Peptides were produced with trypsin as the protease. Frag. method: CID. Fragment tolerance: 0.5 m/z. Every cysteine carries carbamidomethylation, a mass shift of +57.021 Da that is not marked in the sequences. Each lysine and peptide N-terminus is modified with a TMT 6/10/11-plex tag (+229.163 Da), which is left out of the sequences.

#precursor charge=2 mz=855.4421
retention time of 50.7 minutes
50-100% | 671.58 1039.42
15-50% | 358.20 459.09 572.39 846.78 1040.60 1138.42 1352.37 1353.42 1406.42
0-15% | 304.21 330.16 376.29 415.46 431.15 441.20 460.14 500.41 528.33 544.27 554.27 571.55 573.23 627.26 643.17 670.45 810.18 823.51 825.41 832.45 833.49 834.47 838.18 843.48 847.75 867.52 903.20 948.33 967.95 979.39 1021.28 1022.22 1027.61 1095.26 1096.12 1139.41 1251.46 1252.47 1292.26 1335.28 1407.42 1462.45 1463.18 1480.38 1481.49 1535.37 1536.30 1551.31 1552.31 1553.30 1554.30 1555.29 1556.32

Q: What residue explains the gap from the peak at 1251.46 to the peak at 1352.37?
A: The gap is 100.91, which matches threonine (T), residue mass 101.05.

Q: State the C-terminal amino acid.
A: Arginine, R.

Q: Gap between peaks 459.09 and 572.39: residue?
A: The two peaks differ by 113.30; this matches leucine or isoleucine (L/I), residue mass 113.08.

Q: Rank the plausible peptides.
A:
1. QTIVPVCSYEER (99%)

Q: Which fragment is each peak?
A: 304.21 = y2 | 1039.42 = y8 | 1138.42 = y9 | 1251.46 = y10 | 1352.37 = y11 | 358.20 = b1 | 459.09 = b2 | 572.39 = b3 | 671.58 = b4 | 867.52 = b6 | 1027.61 = b7 | 1406.42 = b10 | 1535.37 = b11 | 1021.28 = y8-H2O | 1022.22 = y8-NH3 | 441.20 = b2-H2O | 554.27 = b3-H2O | 330.16 = a1 | 431.15 = a2 | 544.27 = a3 | 846.78 = precursor-H2O(2+) | 460.14 = b2 isotope | 573.23 = b3 isotope | 1040.60 = y8 isotope | 1139.41 = y9 isotope | 1252.47 = y10 isotope | 1353.42 = y11 isotope | 1407.42 = b10 isotope | 1536.30 = b11 isotope

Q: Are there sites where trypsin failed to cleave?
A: None.